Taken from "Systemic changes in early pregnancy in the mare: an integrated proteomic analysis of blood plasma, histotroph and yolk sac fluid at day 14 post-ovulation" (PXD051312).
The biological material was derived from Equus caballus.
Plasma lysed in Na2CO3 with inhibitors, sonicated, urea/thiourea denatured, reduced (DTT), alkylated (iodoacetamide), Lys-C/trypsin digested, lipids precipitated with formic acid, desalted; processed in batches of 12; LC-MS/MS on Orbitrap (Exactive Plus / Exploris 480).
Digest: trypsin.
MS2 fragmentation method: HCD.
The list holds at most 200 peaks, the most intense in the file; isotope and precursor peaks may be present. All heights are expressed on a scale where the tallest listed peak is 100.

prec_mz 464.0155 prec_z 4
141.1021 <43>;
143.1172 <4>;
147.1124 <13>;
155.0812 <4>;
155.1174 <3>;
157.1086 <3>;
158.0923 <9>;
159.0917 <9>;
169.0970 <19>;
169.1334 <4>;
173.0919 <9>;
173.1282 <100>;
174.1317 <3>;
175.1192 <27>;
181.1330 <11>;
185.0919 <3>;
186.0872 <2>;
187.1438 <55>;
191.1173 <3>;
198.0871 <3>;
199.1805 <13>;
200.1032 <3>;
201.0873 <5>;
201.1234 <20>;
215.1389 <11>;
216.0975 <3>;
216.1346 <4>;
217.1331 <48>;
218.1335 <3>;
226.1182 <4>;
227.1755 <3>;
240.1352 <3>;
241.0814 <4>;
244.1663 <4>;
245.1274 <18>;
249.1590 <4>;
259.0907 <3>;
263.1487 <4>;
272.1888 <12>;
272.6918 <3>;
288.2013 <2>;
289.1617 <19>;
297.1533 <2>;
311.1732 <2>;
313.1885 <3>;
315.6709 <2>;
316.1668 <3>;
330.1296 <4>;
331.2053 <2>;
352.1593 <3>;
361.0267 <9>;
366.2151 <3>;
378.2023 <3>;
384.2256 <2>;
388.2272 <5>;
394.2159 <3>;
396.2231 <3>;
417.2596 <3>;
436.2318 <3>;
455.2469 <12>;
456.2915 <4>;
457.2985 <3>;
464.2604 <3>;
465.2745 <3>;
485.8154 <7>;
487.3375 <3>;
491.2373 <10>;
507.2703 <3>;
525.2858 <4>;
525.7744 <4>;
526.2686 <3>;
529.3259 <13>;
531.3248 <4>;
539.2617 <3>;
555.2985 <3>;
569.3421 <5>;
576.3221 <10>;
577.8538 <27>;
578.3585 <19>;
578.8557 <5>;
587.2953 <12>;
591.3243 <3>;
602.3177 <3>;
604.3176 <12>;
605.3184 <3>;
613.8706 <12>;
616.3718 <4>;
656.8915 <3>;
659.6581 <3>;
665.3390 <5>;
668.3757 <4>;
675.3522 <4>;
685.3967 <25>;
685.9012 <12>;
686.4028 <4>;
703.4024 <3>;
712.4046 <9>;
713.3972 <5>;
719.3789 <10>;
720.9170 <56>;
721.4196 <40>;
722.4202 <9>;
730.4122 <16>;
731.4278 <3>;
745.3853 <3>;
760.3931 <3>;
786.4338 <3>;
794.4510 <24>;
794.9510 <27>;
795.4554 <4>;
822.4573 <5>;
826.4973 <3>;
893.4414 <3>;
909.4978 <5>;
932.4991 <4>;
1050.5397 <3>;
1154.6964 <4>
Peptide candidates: {"APPFAGSAPSKAVELRVR": 0.99}
Elemental formula: C83H137N25O23; Error: +0.5 ppm; Share of listed intensity explained: 39%; Bond coverage: 11 of 17; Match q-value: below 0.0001; Protein match: Alpha-1-B glycoprotein (A1BG, F6VJR6); Position in protein: 390-407; Organism: Equus caballus; Observed mass: 1852.033 Da
Marked peaks: [(175.1192, "y1"), (272.1888, "y4(2+)"), (485.8154, "y8(2+)"), (529.3259, "y9(2+)"), (1154.6964, "y10"), (577.8538, "y10(2+)"), (656.8915, "y12(2+)"), (685.3967, "y13(2+)"), (720.9170, "y14(2+)"), (794.4510, "y15(2+)"), (169.0970, "b2"), (591.3243, "b13(2+)"), (157.1086, "y1-H2O"), (158.0923, "y1-NH3"), (569.3421, "y10-NH3(2+)"), (712.4046, "y14-NH3(2+)"), (141.1021, "a2"), (198.0871, "int(AGS-H2O)"), (216.0975, "int(AGS)"), (313.1885, "int(PSK)"), (316.1668, "int(PFA)"), (384.2256, "int(APSK)"), (272.6918, "y4(2+) M+1"), (578.3585, "y10(2+) M+1"), (578.8557, "y10(2+) M+2"), (685.9012, "y13(2+) M+1"), (686.4028, "y13(2+) M+2"), (721.4196, "y14(2+) M+1"), (794.9510, "y15(2+) M+1"), (795.4554, "y15(2+) M+2")]
Probable co-eluting peptide: YRGNLAASLSGPHSIVGR (4+, m/z 464.50): b4 491.2373, y5 531.3248, b5 604.3176, b6 675.3522, y8 822.4573